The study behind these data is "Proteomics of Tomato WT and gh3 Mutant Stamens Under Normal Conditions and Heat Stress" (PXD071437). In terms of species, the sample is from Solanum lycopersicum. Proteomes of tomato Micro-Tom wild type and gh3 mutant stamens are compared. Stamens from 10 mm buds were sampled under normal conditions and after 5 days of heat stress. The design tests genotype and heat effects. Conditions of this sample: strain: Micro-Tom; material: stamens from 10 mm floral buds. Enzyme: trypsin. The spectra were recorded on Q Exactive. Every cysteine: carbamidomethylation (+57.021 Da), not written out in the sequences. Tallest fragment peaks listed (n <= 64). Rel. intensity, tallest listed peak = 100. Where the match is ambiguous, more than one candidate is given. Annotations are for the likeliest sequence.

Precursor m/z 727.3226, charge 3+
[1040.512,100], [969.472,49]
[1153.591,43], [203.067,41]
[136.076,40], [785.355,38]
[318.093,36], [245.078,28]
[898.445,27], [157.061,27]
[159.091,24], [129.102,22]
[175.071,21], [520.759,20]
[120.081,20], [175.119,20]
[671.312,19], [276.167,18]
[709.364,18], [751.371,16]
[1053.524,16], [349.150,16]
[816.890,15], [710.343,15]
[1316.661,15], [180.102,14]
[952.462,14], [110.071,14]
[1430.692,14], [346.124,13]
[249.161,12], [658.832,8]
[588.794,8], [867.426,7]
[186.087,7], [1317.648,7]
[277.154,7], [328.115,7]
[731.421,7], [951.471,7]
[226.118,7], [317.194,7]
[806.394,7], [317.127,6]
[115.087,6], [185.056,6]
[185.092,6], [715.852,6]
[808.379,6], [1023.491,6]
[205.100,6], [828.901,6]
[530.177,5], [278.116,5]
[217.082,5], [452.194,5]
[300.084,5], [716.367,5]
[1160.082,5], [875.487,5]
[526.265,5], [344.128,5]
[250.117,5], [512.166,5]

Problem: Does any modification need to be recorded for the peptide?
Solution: Negative.

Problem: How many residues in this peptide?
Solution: A total of 19 residues.

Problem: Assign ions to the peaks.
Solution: y1 = 175.119, y2 = 276.167, y5 = 671.312, y6 = 785.355, y7 = 898.445, y8 = 969.472, y9 = 1040.512, y9²⁺ = 520.759, y10 = 1153.591, y11 = 1316.661, y11²⁺ = 658.832, y12 = 1430.692, y12²⁺ = 715.852, y13²⁺ = 751.371, y14²⁺ = 816.890, y15²⁺ = 867.426, b2 = 203.067, b3 = 318.093, y8-H2O = 951.471, y9-NH3 = 1023.491, y14-NH3²⁺ = 808.379, b2-H2O = 185.056, b3-H2O = 300.084, b5-H2O = 530.177, a2 = 175.071, int. AN = 186.087, int. DE-CO = 217.082, int. DE = 245.078, int. YI-CO = 249.161, int. NY-CO = 250.117, int. YI = 277.154, int. NY = 278.116, int. MAN = 317.127, int. DET-H2O = 328.115, int. DET = 346.124, int. ANY = 349.150, H immonium = 110.071, Y immonium = 136.076

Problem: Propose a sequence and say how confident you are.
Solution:
1. SDDETMANYIAALNHEETR	99%

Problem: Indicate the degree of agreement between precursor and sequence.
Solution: With a calculated m/z of 727.3235, the error comes to -1.3 ppm.

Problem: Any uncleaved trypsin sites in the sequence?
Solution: None.

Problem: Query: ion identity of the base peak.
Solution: The peak at m/z 1040.512 is assigned to y9, which represents the last 9 residues (AALNHEETR), charge 1+.